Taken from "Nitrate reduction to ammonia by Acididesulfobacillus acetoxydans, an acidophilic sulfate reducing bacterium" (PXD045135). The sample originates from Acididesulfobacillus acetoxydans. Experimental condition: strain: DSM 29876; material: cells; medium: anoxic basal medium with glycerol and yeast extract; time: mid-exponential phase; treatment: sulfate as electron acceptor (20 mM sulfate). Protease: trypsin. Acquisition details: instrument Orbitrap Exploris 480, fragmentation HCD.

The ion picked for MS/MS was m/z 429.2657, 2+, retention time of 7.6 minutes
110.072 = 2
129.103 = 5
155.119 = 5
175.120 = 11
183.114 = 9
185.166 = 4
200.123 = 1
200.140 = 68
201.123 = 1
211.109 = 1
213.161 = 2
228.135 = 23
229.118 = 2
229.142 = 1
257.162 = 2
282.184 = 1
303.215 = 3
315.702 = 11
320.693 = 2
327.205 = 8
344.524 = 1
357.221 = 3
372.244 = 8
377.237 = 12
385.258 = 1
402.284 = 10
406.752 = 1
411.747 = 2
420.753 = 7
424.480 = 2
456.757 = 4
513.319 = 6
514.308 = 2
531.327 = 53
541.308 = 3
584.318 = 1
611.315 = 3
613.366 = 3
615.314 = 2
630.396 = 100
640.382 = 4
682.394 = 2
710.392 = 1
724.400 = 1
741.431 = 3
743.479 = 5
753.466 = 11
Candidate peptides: {"NLVEVKR": "99%"}
Modifications: none
Elemental formula: C37H68N12O11
Calculated monoisotopic mass: 856.5131 Da
Bonds covered: 6 of 6
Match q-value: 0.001
Organism: Acididesulfobacillus acetoxydans
Residues the ladder does not order: none
Matched peaks: 175.120 = y1; 185.166 = int LV-28; 200.140 = a2; 201.123 = int VE-28; 211.109 = b2-17; 213.161 = int LV; 228.135 = b2; 229.118 = int VE; 257.162 = y4-18^2; 303.215 = y2; 315.702 = y5^2; 327.205 = b3; 372.244 = y6^2; 385.258 = y3-17; 402.284 = y3; 420.753 = prec-17^2; 513.319 = y4-18; 531.327 = y4; 613.366 = y5-17; 630.396 = y5; 743.479 = y6